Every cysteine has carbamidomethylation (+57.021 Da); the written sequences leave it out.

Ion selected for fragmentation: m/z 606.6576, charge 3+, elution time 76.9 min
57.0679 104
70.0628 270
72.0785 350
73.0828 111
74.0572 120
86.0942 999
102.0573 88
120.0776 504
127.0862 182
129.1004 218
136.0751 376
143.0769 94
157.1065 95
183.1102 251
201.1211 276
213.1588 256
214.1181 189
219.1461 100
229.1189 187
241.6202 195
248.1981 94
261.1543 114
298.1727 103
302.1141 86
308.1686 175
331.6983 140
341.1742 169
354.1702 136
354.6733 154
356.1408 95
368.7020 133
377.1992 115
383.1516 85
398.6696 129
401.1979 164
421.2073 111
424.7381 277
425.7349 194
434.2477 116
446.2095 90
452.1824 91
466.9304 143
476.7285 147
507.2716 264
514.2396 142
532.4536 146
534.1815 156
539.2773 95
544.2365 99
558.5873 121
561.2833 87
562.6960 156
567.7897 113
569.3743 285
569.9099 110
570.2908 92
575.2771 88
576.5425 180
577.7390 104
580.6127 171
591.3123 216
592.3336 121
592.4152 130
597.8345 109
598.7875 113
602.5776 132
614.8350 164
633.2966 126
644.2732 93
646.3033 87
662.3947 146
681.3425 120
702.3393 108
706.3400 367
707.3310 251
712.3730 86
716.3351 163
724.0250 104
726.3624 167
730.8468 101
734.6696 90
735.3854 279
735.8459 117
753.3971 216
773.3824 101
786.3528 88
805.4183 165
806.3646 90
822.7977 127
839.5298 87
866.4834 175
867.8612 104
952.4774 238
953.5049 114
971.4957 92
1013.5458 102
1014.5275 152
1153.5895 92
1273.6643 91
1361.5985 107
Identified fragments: imm L/I = 86.0942, y6 = 706.3400, imm V = 72.0785, b7-H2O = 735.3854, b8-H2O²⁺ = 424.7381, y2-NH3 = 201.1211, imm P = 70.0628, b9²⁺ = 507.2716, y3²⁺ = 183.1102, y8 = 952.4774, y1-H2O = 129.1004, y5 = 591.3123, b7 = 753.3971, b8 = 866.4834, y7 = 805.4183, b7²⁺ = 377.1992, y10-H2O²⁺ = 567.7897, b5²⁺ = 298.1727, b9 = 1013.5458
Interpretation: RNPNLASLFVDPEFAK, high
Molecular formula: C83H128N22O24
Monoisotopic mass: 1816.9472 Da
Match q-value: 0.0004
Precursor neutral mass: 1816.951 Da
Stretches of unproven order: R1-L5, A6-S7, P12-E13, F14-K16

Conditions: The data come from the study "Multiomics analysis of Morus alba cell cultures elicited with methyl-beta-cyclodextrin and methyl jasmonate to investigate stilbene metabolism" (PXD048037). The sample is from Morus alba. Enzymatic digestion was performed using trypsin. Fragmentation by CID; spectra measured on 6550 iFunnel Q-TOF LC/MS.